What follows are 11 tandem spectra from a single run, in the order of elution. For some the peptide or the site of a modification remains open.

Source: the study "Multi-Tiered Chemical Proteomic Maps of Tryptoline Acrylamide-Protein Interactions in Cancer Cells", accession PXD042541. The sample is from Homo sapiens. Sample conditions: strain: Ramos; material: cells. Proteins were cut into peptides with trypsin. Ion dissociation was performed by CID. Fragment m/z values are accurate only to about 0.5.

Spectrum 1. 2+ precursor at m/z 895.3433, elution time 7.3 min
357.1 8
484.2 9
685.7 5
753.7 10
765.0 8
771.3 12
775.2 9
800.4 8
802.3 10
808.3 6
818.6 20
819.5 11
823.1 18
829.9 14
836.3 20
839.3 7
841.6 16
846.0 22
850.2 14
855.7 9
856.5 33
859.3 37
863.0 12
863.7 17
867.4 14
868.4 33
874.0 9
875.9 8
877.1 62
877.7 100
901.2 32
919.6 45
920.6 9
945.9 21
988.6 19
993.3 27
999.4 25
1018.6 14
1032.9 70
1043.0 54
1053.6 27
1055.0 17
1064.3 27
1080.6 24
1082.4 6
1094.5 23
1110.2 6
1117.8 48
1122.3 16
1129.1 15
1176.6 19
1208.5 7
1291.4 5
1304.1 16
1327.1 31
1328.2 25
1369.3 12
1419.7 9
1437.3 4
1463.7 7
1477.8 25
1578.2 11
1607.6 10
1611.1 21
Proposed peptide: no peptide assigned

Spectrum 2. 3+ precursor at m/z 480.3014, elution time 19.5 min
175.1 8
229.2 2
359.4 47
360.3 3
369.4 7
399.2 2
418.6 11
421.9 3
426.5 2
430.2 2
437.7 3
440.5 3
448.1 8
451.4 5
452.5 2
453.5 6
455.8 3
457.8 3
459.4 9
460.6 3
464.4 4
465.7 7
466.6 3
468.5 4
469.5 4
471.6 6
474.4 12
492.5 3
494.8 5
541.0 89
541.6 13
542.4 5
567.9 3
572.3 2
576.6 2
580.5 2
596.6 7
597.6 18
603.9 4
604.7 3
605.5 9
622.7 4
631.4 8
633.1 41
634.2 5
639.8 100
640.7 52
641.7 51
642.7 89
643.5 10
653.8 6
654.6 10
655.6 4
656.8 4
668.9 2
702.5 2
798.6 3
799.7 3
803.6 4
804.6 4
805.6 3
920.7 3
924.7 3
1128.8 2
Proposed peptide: (+304.21)-K(+304.21)VEDLAR, probability 85%
Modified residues: a TMTpro tag on the N-terminus and a TMTpro tag on K1
Precursor mass error: +1.6 ppm
Source protein: ATP-dependent RNA helicase DDX18 (DDX18, Q9NVP1)
Species: Homo sapiens
Peak annotations:
mz,ion
175.1,y1
359.4,y3
360.3,y3 13C
474.4,y4
541.0,b4²⁺
597.6,b5²⁺
633.1,b6²⁺
702.5,y6

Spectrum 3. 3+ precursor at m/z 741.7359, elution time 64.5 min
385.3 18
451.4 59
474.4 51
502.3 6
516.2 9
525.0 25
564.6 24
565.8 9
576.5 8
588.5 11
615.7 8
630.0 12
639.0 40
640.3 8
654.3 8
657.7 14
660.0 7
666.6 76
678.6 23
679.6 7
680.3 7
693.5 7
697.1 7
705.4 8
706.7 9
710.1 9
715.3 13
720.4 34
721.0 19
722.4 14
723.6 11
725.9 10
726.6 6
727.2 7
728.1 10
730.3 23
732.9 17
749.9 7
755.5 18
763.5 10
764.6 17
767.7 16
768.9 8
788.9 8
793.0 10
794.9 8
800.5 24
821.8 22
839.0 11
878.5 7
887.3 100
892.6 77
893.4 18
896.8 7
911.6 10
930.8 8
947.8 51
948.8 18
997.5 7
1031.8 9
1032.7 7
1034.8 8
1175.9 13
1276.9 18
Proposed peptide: (+304.21)-EGSQGEPWTPTANLK(+304.21), probability 98%
Modified residues: a TMTpro tag on the N-terminus and a TMTpro tag on K15
Precursor mass error: +1.4 ppm
Source protein: Transcription factor E2F8 (E2F8, A0AVK6)
Species: Homo sapiens
Peak annotations:
mz,ion
451.4,y1
474.4,y6²⁺
525.0,y7²⁺
564.6,y2
588.5,b8²⁺
630.0,b9-H2O²⁺
639.0,b9²⁺
657.7,y9-H2O²⁺
666.6,y9²⁺
678.6,y3
679.6,y3 13C
763.5,b5
764.6,b12-H2O²⁺
887.3,b14²⁺
892.6,b6
893.4,b6 13C
930.8,y6-NH3
947.8,y6
948.8,y6 13C
1031.8,y7-NH3
1032.7,y7-NH3 13C
1175.9,b8
1276.9,b9

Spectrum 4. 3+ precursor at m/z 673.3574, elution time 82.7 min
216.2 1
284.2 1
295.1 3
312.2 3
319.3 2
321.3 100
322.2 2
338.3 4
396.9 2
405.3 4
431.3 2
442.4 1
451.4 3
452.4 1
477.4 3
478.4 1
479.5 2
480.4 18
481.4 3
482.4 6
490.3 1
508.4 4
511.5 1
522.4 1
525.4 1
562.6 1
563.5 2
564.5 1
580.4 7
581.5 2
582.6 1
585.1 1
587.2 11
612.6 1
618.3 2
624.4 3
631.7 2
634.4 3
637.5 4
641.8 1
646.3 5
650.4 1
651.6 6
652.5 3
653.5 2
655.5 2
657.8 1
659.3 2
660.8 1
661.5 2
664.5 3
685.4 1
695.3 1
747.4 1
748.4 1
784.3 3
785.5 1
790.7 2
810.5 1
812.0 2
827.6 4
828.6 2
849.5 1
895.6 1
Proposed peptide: unidentified

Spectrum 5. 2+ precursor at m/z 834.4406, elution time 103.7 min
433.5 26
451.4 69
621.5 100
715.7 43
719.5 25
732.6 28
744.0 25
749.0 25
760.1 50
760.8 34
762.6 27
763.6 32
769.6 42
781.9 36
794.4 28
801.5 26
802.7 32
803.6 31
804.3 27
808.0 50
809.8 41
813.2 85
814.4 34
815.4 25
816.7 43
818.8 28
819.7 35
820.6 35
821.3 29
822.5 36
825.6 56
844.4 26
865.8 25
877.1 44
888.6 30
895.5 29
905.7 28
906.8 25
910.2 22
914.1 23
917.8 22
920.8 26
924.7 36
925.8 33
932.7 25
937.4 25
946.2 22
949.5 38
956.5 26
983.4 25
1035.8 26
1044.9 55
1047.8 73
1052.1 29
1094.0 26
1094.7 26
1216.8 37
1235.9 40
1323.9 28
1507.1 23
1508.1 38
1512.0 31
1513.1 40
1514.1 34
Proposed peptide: (+304.21)-FSPWDDALLSGR, probability 40%; else (+304.21)-QWALEDFEIGR, probability 5%
Peak annotations (first sequence):
mz,ion
794.4,a4
804.3,b4-H2O
822.5,b4
825.6,precursor-H2O²⁺
937.4,b5
1216.8,y11

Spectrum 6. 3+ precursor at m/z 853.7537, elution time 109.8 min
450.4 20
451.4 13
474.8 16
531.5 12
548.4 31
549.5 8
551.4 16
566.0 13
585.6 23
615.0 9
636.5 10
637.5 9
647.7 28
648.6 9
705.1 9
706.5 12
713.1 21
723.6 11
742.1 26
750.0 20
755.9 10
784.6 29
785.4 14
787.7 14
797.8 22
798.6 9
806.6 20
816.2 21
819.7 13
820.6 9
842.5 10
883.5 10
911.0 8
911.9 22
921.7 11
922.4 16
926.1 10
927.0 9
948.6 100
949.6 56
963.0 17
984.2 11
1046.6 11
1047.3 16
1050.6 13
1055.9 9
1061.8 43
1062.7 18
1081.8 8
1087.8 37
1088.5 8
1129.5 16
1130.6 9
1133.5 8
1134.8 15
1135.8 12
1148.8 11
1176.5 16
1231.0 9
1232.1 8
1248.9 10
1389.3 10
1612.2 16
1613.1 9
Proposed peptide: not identified

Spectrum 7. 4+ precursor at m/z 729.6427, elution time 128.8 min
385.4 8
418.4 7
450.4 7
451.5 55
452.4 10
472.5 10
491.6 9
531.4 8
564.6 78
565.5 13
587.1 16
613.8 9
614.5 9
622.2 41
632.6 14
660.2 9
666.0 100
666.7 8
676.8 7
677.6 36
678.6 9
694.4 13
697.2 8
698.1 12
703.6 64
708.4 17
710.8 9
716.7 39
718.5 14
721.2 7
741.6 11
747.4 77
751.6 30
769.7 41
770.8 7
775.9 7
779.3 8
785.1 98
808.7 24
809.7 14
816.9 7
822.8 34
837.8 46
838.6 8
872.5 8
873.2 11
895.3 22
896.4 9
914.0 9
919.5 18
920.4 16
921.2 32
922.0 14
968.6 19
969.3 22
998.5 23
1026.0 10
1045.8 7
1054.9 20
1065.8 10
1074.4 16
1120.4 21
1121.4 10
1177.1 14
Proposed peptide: (+304.21)-AQVLYVSGNSAEVFFVDYGNK(+304.21), probability 80%
Peak annotations:
mz,ion
451.5,y1
452.4,y1 13C
622.2,y3
698.1,b11²⁺
785.1,y4
969.3,y15²⁺
1065.8,b7 or b17²⁺

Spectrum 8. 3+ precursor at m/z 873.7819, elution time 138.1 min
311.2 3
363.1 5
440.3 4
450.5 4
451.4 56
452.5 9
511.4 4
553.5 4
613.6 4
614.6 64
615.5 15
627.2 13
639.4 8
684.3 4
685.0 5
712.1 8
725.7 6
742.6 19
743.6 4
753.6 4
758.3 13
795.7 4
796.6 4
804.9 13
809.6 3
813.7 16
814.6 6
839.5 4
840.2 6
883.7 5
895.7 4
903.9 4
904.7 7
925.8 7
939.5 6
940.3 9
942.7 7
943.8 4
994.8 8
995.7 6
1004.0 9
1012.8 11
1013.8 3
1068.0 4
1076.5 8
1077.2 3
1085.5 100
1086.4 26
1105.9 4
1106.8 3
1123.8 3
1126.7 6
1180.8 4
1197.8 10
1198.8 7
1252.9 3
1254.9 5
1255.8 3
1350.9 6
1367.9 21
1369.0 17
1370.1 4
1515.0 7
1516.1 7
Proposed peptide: no confident match

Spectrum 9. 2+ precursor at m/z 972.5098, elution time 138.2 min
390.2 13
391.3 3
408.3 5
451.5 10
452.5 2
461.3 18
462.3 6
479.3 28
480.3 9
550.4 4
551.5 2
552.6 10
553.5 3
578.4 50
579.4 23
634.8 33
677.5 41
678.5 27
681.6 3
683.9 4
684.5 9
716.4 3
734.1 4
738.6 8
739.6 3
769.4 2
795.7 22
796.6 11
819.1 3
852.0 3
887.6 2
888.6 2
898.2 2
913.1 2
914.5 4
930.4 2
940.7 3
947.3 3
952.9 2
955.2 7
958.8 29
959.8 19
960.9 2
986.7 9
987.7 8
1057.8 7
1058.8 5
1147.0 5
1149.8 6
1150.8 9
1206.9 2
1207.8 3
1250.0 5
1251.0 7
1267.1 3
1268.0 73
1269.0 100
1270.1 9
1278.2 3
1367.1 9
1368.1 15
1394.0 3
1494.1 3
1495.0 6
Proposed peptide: no peptide assigned

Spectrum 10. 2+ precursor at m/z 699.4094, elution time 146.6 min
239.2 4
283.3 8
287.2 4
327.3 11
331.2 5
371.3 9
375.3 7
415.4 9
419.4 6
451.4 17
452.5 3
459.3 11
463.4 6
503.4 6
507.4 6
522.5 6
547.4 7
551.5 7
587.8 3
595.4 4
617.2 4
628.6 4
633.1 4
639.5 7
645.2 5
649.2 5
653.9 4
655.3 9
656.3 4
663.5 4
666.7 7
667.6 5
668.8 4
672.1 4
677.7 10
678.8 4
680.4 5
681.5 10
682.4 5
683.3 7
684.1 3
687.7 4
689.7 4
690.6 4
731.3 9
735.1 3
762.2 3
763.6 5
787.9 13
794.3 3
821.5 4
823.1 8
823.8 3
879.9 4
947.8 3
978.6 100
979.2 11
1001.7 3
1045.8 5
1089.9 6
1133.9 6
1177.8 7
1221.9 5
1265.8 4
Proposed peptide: not identified

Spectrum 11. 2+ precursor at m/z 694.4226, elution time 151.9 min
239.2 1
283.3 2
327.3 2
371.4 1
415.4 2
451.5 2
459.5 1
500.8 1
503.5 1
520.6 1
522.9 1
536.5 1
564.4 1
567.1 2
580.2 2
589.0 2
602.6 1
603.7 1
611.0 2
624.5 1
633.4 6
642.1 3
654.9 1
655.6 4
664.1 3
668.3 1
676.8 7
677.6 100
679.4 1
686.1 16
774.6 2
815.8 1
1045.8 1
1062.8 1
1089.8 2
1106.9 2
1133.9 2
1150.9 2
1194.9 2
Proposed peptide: none found